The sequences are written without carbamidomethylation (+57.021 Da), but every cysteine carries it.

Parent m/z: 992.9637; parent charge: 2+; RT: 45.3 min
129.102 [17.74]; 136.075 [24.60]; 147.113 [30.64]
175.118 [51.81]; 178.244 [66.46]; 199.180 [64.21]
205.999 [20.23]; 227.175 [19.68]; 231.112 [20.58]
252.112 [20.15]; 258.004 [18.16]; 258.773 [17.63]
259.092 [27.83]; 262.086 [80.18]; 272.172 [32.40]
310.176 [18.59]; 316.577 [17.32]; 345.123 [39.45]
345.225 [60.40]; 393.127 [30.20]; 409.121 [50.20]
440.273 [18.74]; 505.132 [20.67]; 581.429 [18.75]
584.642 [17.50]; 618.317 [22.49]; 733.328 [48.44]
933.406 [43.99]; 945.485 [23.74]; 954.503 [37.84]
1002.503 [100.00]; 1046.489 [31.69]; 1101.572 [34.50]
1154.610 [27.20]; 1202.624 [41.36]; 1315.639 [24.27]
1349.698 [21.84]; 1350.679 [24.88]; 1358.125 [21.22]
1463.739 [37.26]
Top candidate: M[Oxidation]NM[Oxidation]LNFTVGPVMSADAVR (confidence 0.99)
Modified residues: oxidation on M1 and oxidation on M3; Error: -4.4 ppm; Share of listed intensity explained: 42%; Cleavages seen: 11 of 17; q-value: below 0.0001; Precursor neutral mass: 1983.913 Da; Residues whose order the peaks leave open: M1-N2, P10-M12, S13-D15, A16-V17
Fragment annotation:
129.102 [17.74] = unknown; 136.075 [24.60] = unknown; 147.113 [30.64] = unknown
175.118 [51.81] = y1; 178.244 [66.46] = unknown; 199.180 [64.21] = unknown
205.999 [20.23] = unknown; 227.175 [19.68] = unknown; 231.112 [20.58] = unknown
252.112 [20.15] = unknown; 258.004 [18.16] = unknown; 258.773 [17.63] = unknown
259.092 [27.83] = unknown; 262.086 [80.18] = b2; 272.172 [32.40] = unknown
310.176 [18.59] = unknown; 316.577 [17.32] = unknown; 345.123 [39.45] = b3-CH4SO
345.225 [60.40] = y3; 393.127 [30.20] = unknown; 409.121 [50.20] = b3
440.273 [18.74] = unknown; 505.132 [20.67] = unknown; 581.429 [18.75] = unknown
584.642 [17.50] = unknown; 618.317 [22.49] = y6; 733.328 [48.44] = unknown
933.406 [43.99] = unknown; 945.485 [23.74] = y9; 954.503 [37.84] = unknown
1002.503 [100.00] = y10; 1046.489 [31.69] = unknown; 1101.572 [34.50] = y11
1154.610 [27.20] = unknown; 1202.624 [41.36] = y12; 1315.639 [24.27] = unknown
1349.698 [21.84] = y13; 1350.679 [24.88] = unknown; 1358.125 [21.22] = unknown
1463.739 [37.26] = y14

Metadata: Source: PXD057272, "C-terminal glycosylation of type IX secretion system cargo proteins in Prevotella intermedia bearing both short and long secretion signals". organism=Prevotella intermedia ATCC 25611 = DSM 20706. Experimental condition: strain: ATCC 25611; medium: brain-heart infusion and tryptic soy broth with hemin, vitamin K and cysteine; time: 24 h growth. Cleavage enzyme: trypsin. Acquired on Orbitrap Fusion Lumos.